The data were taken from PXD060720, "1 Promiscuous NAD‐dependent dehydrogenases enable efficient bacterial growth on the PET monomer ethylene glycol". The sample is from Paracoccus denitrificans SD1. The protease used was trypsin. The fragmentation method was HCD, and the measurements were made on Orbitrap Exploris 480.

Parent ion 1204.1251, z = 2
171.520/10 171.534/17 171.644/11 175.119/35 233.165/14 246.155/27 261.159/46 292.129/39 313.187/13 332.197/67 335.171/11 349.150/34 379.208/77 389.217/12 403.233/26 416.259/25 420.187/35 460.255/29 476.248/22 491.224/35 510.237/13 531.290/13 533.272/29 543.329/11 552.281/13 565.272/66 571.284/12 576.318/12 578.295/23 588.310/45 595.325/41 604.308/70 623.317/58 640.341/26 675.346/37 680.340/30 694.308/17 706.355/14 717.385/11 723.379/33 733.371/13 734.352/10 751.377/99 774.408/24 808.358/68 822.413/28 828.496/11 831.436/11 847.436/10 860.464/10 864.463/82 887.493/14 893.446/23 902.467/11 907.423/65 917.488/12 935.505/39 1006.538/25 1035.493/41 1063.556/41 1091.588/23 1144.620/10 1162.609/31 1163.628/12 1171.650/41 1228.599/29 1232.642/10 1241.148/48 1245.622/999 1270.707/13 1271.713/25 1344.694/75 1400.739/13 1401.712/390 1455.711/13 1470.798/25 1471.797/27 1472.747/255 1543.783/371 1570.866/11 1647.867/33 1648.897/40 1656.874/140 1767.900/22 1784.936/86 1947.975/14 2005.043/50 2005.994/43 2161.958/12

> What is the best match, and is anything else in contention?
1. FLAAGYQIAAGVPLQVNEGEGFR: very strong

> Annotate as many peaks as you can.
1245.622 = y11, 1401.712 = y13, 1543.783 = y15, 1472.747 = y14, 1656.874 = y16, 751.377 = b7, 1784.936 = y17, 864.463 = b8, 379.208 = y3, 1344.694 = y12, 808.358 = y7, 332.197 = b3, 565.272 = y5, 907.423 = y8, 623.317 = b6, 261.159 = b2, 1035.493 = y9, 595.325 = a6, 1063.556 = b11, 935.505 = b9, 292.129 = internal YQ, 491.224 = y4-NH3, 420.187 = internal AGYQ, 175.119 = y1, 349.150 = internal GYQ, 723.379 = a7, 1162.609 = b12, 460.255 = b5, 1228.599 = y11-NH3, 403.233 = b4, 1006.538 = b10, 1767.900 = y17-NH3, 476.248 = internal YQIA, 694.308 = y6, 233.165 = a2, 1947.975 = y18, 313.187 = internal QIA, 1455.711 = y14-NH3, 733.371 = b7-H2O, 917.488 = b9-H2O, 1144.620 = b12-H2O, 847.436 = b8-NH3, 734.352 = b7-NH3

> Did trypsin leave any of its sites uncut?
Count: 0.

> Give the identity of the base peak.
For m/z 1245.622, the assignment is y11: the last 11 residues (PLQVNEGEGFR), charge 1+.

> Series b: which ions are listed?
b2, b3, b4, b5, b6, b7, b8, b9, b10, b11 and b12.